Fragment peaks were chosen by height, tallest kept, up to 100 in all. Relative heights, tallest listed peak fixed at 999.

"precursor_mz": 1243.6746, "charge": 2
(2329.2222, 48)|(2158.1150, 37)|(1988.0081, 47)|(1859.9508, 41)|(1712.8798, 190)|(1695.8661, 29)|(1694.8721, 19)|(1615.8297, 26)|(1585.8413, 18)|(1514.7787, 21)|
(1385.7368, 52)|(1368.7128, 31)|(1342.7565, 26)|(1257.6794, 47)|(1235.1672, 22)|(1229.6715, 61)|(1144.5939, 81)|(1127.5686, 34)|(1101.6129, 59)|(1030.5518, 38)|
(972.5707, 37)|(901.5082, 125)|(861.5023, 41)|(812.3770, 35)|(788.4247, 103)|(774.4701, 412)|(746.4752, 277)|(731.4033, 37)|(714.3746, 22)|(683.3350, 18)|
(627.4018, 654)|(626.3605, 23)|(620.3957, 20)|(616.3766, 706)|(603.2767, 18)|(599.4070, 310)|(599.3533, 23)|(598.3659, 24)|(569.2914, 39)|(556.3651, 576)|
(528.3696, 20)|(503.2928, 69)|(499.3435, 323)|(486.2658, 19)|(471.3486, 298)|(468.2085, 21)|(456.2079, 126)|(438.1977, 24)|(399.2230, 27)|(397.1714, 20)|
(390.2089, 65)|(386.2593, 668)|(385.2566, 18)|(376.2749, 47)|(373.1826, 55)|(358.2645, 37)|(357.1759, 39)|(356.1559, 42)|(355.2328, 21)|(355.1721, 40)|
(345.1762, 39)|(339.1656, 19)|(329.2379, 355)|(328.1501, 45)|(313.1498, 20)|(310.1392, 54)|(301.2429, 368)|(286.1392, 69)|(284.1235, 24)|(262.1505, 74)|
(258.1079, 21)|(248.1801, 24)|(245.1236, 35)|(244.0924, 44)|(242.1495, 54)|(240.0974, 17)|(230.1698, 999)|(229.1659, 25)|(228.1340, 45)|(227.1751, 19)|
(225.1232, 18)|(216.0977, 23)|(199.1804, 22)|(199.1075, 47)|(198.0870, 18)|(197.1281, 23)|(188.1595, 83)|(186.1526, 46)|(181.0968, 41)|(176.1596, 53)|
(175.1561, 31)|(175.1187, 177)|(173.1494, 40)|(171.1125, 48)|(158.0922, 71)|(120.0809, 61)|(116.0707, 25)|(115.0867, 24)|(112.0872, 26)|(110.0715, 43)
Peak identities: {"175.1187": "y1 +R", "262.1505": "y2 +S", "390.2089": "y3 +Q", "503.2928": "y4 +L", "616.3766": "y5 +L", "731.4033": "y6 +D", "788.4247": "y7 +G", "901.5082": "y8 +I", "1030.5518": "y9 +E", "1144.5939": "y10 +N", "1257.6794": "y11 +I", "1385.7368": "y12 +Q", "1514.7787": "y13 +E", "1615.8297": "y14 +T", "1712.8798": "y15 +P", "1859.9508": "y16 +F", "1988.0081": "y18 +GA", "2158.1150": "y20 +GI", "329.2379": "b1 +(+229.16)-V", "386.2593": "b2 +G", "499.3435": "b3 +I", "556.3651": "b4 +G", "627.4018": "b5 +A", "774.4701": "b6 +F", "972.5707": "b8 +PT", "1101.6129": "b9 +E", "1229.6715": "b10 +Q", "1342.7565": "b11 +I", "1585.8413": "b13 +NE", "158.0922": "y1-NH3", "245.1236": "y2-NH3", "373.1826": "y3-NH3", "486.2658": "y4-NH3", "598.3659": "y5-H2O", "599.3533": "y5-NH3", "714.3746": "y6-NH3", "1127.5686": "y10-NH3", "1368.7128": "y12-NH3", "1694.8721": "y15-H2O", "1695.8661": "y15-NH3", "301.2429": "a1", "358.2645": "a2", "471.3486": "a3", "528.3696": "a4", "599.4070": "a5", "746.4752": "a6", "1235.1672": "p-NH3^2", "171.1125": "internal GI", "181.0968": "internal PT-H2O", "198.0870": "internal QS-H2O", "199.1075": "internal PT", "199.1804": "internal LL-CO", "216.0977": "internal QS", "227.1751": "internal LL", "228.1340": "internal IN", "240.0974": "internal EQ-H2O", "242.1495": "internal QI", "244.0924": "internal NE", "258.1079": "internal EQ", "286.1392": "internal IGD", "310.1392": "internal PTE-H2O", "328.1501": "internal PTE", "339.1656": "internal INE-H2O", "355.2328": "internal LLQ", "357.1759": "internal INE", "399.2230": "internal IGDL", "456.2079": "internal PTEQ", "569.2914": "internal PTEQI", "683.3350": "internal PTEQIN", "112.0872": "immonium R-NH3", "120.0809": "immonium F", "230.1698": "intact tag"}
What it could be:
1. (+229.16)-VGIGAFPTEQINEIGDLLQSR (confident)
Modified residues: a TMT 6/10/11-plex tag on the N-terminus
Molecular formula: C107[13C]4H181N28[15N]O35
Theoretical neutral mass: 2485.3379 Da
Error: -1.3 ppm
Intensity explained: 91%
Protein match: Adenylosuccinate synthetase isozyme 1 (ADSS1, A0A3Q2GSI4)
Protein's organism: Equus caballus

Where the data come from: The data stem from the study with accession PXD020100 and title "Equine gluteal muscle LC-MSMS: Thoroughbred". organism=Equus caballus. Sample details: strain: Thoroughbred; material: gluteus medius muscle; mixed groups: 5 RER-susceptible and 5 control horses in one TMT11 multiplex. The protease here was trypsin. Spectrometer: Q Exactive HF.